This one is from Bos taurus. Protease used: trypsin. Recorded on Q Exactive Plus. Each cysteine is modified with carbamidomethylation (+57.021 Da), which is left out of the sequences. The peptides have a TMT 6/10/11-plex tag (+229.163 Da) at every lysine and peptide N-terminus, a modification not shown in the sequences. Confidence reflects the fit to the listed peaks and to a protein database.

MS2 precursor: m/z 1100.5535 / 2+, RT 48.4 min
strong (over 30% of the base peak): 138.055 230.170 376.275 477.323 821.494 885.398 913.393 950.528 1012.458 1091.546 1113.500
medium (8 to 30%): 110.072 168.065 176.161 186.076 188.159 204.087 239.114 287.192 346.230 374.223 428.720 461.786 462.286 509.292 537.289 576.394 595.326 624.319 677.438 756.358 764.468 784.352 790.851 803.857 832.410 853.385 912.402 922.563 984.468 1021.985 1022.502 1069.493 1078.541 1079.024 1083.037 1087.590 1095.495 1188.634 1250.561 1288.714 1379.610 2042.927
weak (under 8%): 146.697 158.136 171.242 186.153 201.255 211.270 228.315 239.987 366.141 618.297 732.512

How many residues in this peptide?
Its length is 16 residues.

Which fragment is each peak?
376.275 y1+
477.323 y2+
576.394 y3+
677.438 y4+
764.468 y5+
821.494 y6+
950.528 y7+
1087.590 y8+
1188.634 y9+
832.410 y13++
287.192 b1+
374.223 b2+
537.289 b3+
624.319 b4+
784.352 b5+
913.393 b6+
1012.458 b7+
1113.500 b8+
1250.561 b9+
1379.610 b10+
1095.495 b8-H2O+
803.857 b13-H2O++
853.385 b14-H2O++
346.230 a2+
509.292 a3+
756.358 a5+
885.398 a6+
984.468 a7+
1091.546 prec-H2O++
239.114 int TH
110.072 H immonium
230.170 whole tag

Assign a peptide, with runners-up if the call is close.
GSYSCEVTHEGSTVTK
Match confidence: 99%